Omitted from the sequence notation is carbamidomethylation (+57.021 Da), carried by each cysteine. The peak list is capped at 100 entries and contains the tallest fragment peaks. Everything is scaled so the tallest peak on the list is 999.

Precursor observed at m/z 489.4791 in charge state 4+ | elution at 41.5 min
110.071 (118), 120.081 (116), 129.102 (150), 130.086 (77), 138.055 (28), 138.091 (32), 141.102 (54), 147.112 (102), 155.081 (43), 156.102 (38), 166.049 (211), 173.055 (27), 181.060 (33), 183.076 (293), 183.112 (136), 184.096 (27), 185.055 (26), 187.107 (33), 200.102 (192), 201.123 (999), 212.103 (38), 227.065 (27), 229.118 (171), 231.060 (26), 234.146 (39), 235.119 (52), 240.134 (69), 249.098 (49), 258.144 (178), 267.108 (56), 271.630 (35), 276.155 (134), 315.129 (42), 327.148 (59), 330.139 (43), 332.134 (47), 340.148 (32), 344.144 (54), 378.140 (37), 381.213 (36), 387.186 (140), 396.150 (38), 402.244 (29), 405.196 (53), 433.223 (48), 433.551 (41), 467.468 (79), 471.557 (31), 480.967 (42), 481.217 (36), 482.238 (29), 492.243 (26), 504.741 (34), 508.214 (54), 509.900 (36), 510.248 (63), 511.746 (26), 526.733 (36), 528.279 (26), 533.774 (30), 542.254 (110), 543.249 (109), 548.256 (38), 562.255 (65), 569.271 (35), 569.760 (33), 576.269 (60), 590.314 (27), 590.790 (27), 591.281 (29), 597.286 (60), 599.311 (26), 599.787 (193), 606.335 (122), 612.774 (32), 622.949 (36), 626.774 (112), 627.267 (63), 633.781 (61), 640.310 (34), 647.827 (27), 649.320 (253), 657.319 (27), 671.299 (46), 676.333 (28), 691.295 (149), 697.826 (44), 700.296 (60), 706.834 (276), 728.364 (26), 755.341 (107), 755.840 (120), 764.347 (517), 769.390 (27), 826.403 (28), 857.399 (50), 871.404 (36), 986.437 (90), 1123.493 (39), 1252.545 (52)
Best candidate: AQDLDDVIREEEHEEK
How sure: 99%
Error: -2.2 ppm
Intensity explained: 59%
Bonds covered: 11 of 15
Protein match: Zinc finger CCHC domain-containing protein 7 (ZCCHC7, Q8N3Z6)
Location: 42-57
Fragment matches: 147.112 is y1, 276.155 is y2, 405.196 is y3, 542.254 is y4, 271.630 is y4(2+), 671.299 is y5, 599.787 is y9(2+), 649.320 is y10(2+), 706.834 is y11(2+), 471.557 is y11(3+), 764.347 is y12(2+), 509.900 is y12(3+), 200.102 is b2, 315.129 is b3, 129.102 is y1-H2O, 130.086 is y1-NH3, 258.144 is y2-H2O, 387.186 is y3-H2O, 327.148 is y5-H2O(2+), 640.310 is y10-H2O(2+), 697.826 is y11-H2O(2+), 755.341 is y12-H2O(2+), 755.840 is y12-NH3(2+), 183.076 is b2-NH3, 201.123 is internal DL-CO, 229.118 is internal DL, 231.060 is internal DD, 249.098 is internal EH-H2O, 267.108 is internal EH, 344.144 is internal DLD, 378.140 is internal EEH-H2O, 396.150 is internal EEH, 528.279 is internal IREE, 110.071 is H immonium

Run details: The origin of the sample is Homo sapiens. Fragment ions were generated by HCD.